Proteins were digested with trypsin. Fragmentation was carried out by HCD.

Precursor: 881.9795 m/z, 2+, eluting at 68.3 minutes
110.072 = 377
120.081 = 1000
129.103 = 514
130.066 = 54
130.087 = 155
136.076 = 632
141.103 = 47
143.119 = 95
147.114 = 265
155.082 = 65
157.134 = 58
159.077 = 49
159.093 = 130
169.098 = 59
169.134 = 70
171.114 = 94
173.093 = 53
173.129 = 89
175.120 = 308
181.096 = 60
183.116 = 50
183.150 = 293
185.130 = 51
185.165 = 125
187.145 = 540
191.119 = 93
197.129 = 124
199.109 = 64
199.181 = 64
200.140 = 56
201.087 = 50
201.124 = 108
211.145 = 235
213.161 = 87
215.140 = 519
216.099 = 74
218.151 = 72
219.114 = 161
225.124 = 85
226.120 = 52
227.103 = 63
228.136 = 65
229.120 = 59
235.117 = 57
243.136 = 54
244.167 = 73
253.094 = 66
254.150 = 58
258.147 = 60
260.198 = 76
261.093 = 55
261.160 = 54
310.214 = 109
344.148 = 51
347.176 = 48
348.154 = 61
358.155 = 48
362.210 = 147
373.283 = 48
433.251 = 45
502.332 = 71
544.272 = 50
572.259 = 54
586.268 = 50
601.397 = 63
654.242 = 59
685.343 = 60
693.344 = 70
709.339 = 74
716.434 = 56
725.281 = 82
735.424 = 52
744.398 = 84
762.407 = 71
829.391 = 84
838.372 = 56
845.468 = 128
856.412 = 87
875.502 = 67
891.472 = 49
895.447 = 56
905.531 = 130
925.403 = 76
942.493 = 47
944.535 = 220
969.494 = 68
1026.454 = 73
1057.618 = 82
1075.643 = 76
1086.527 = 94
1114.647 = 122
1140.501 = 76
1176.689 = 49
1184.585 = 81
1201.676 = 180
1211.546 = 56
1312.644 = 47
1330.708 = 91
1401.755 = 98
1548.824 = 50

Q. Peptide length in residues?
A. 16 residues in total.

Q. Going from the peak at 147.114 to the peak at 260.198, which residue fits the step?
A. The spacing comes out at 113.084. That corresponds to leucine or isoleucine (L/I), residue mass 113.084.

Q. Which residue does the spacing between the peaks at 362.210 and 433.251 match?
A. Gap: 71.041 | Match: alanine (A) | Residue mass: 71.037

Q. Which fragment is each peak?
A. imm. F (120.081); a2 (187.145); b2 (215.140); y1-H2O (129.103); y1 (147.114); y8 (944.535); y11 (1201.676); y1-NH3 (130.087); b3 (362.210); y7 (845.468); b2-H2O (197.129); y10 (1114.647); y13 (1401.755); y12 (1330.708); y9 (1057.618); y2 (260.198); y4 (502.332); y5 (601.397); int SGI (258.147); int VED (344.148); y14 (1548.824); y3 (373.283); b4 (433.251)

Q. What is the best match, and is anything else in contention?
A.
1) TLFAESGIVEDVEIIK - 99%

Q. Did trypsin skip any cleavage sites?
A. No missed cleavages.

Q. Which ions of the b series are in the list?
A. b2, b3 and b4.

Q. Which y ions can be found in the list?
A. y1, y2, y3, y4, y5, y7, y8, y9, y10, y11, y12, y13 and y14.